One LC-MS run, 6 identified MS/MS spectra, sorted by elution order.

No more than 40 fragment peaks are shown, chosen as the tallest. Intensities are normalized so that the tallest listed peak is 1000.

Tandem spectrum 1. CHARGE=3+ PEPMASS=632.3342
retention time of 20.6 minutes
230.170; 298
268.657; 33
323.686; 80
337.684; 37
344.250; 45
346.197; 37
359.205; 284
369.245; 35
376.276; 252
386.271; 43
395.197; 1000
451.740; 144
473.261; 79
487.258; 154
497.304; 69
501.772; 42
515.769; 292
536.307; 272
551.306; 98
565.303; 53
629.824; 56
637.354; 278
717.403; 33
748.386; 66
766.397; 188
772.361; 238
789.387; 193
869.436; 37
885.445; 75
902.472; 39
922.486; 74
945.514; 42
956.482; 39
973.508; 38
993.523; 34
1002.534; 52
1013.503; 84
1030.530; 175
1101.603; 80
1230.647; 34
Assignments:
376.276: y1
536.307: y2
268.657: y2^2+
637.354: y3
766.397: y4
922.486: y6
993.523: y7
386.271: b1
337.684: b3^2+
789.387: b4
395.197: b4^2+
902.472: b5
451.740: b5^2+
973.508: b6
487.258: b6^2+
1030.530: b7
515.769: b7^2+
565.303: b8^2+
629.824: b9^2+
748.386: y4-H2O
497.304: b2-NH3
772.361: b4-NH3
885.445: b5-NH3
956.482: b6-NH3
1013.503: b7-NH3
945.514: a6
1002.534: a7
230.170: intact tag
Candidate: (tmt)-RQC(cam)DLAGVETC(cam)K(tmt) [99%]
Theoretical neutral mass: 1893.9806 Da
Measured neutral mass: 1893.981 Da

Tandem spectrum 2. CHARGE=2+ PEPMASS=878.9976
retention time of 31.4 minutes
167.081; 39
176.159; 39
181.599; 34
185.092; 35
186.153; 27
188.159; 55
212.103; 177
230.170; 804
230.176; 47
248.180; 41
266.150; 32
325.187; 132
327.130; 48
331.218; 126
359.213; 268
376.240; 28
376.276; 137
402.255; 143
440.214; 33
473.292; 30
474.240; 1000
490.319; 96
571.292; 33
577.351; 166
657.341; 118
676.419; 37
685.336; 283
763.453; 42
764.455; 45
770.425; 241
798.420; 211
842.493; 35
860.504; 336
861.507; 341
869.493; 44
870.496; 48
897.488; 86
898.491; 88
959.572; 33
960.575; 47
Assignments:
376.276: y1
490.319: y2
577.351: y3
676.419: y4
763.453: y5
860.504: y6
959.572: y7
359.213: b1
474.240: b2
571.292: b3
685.336: b4
798.420: b5
897.488: b6
473.292: y2-NH3
842.493: y6-H2O
331.218: a1
657.341: a4
770.425: a5
869.493: a6
167.081: int PS-H2O
185.092: int PS
212.103: int PN
325.187: int PNL
327.130: int DPN
440.214: int DPNL
230.170: intact tag
861.507: y6 13C
870.496: a6 13C
898.491: b6 13C
Candidate: (tmt)-EDPNLVPSVSNK(tmt) [99%]
Theoretical neutral mass: 1755.9773 Da
Source protein: Cytochrome c oxidase subunit 5B, mitochondrial (Cox5b, P12075)
Measured neutral mass: 1755.981 Da

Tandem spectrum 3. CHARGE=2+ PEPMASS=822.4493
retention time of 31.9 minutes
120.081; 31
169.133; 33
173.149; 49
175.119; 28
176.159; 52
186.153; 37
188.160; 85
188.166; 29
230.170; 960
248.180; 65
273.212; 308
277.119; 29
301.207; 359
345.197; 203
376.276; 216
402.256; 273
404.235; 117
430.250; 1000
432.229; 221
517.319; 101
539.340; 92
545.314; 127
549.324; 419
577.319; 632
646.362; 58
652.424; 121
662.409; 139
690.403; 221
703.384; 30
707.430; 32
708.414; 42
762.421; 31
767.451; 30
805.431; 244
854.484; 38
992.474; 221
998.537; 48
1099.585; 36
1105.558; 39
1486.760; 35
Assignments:
376.276: y1
539.340: y2
652.424: y3
767.451: y4
854.484: y5
998.537: y7
1099.585: y8
345.197: b1
432.229: b2
545.314: b3
646.362: b4
703.384: b5
992.474: b8
1105.558: b9
404.235: a2
517.319: a3
230.170: intact tag
Candidate: (tmt)-DSLTGSSDLYK(tmt) [99%]
Theoretical neutral mass: 1642.8820 Da
Source protein: Pumilio homolog 1 (Pum1, A6ISP6)
Measured neutral mass: 1642.884 Da

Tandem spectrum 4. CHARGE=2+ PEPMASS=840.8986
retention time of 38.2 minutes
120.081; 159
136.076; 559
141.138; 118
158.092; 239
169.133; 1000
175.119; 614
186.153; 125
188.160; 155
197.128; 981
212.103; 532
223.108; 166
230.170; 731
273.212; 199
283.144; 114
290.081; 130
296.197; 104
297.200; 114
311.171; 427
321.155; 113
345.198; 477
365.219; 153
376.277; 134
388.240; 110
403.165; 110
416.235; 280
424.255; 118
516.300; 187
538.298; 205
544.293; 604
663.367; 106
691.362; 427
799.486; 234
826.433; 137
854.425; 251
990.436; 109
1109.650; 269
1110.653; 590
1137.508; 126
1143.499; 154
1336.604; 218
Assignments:
175.119: y1
538.298: y4
990.436: y7
1137.508: y8
1336.604: y10
345.198: b1
416.235: b2
544.293: b3
691.362: b4
854.425: b5
1143.499: b7
158.092: y1-NH3
321.155: y2-NH3
388.240: a2
516.300: a3
663.367: a4
826.433: a5
290.081: int C(cam)E
403.165: int C(cam)EL
120.081: imm. F
136.076: imm. Y
230.170: intact tag
Candidate: (tmt)-DAQFYC(cam)ELSYR [99%]
Theoretical neutral mass: 1679.7816 Da
Source protein: Cell surface glycoprotein MUC18 (Mcam, Q9EPF2)
Measured neutral mass: 1679.783 Da

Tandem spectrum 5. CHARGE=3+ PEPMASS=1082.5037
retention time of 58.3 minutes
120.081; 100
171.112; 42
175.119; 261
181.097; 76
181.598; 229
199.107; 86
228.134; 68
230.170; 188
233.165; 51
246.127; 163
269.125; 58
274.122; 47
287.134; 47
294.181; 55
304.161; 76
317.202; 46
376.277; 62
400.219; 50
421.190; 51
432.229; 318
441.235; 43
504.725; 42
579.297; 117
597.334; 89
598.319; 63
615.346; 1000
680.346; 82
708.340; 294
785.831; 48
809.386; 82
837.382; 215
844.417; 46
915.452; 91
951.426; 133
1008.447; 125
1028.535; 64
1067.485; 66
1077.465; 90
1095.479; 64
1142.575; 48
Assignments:
175.119: y1
304.161: y2
615.346: y5
844.417: y7
915.452: y8
1028.535: y9
1142.575: y10
317.202: b1
432.229: b2
579.297: b3
708.340: b4
837.382: b5
951.426: b6
1008.447: b7
1095.479: b8
287.134: y2-NH3
400.219: y3-NH3
597.334: y5-H2O
598.319: y5-NH3
1077.465: b8-H2O
680.346: a4
809.386: a5
1067.485: a8
171.112: int PT-CO
181.097: int PT-H2O
199.107: int PT
228.134: int LN
246.127: int C(cam)L-CO
274.122: int C(cam)L
421.190: int C(cam)LF
441.235: int PTIE
120.081: imm. F
230.170: intact tag
Candidate: (tmt)-SDFEENGSM(ox)DNVC(cam)LFLNLANDPTIER [99%]
Theoretical neutral mass: 3244.4855 Da
Source protein: V-type proton ATPase subunit B, brain isoform (Atp6v1b2, P62815)
Measured neutral mass: 3244.489 Da

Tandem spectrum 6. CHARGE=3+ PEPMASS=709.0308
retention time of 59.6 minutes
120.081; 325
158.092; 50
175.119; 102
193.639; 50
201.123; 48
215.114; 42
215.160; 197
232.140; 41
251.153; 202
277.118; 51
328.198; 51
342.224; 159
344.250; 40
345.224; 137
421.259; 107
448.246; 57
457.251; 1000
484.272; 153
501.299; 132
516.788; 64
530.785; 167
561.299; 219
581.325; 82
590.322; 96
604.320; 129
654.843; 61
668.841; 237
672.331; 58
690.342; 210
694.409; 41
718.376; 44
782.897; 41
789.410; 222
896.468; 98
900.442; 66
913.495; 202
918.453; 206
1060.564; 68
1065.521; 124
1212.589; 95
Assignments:
175.119: y1
232.140: y2
345.224: y3
561.299: y5
690.342: y6
789.410: y7
918.453: y8
1065.521: y9
1212.589: y10
193.639: b1^2+
501.299: b2
251.153: b2^2+
913.495: b6
457.251: b6^2+
1060.564: b7
530.785: b7^2+
604.320: b8^2+
668.841: b9^2+
718.376: b10^2+
782.897: b11^2+
158.092: y1-NH3
215.114: y2-NH3
328.198: y3-NH3
672.331: y6-H2O
900.442: y8-H2O
484.272: b2-NH3
581.325: b3-NH3
694.409: b4-NH3
896.468: b6-NH3
448.246: b6-H2O^2+
201.123: int LS
277.118: int FE
120.081: imm. F
Candidate: (tmt)-RDPLSDFFEVESELGR [99%]
Theoretical neutral mass: 2124.0690 Da
Measured neutral mass: 2124.071 Da

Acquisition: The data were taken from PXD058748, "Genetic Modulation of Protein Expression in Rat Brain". The sample analysed here came from Rattus norvegicus. The protease used was trypsin. Precursors were fragmented using HCD; instrument: Orbitrap Fusion.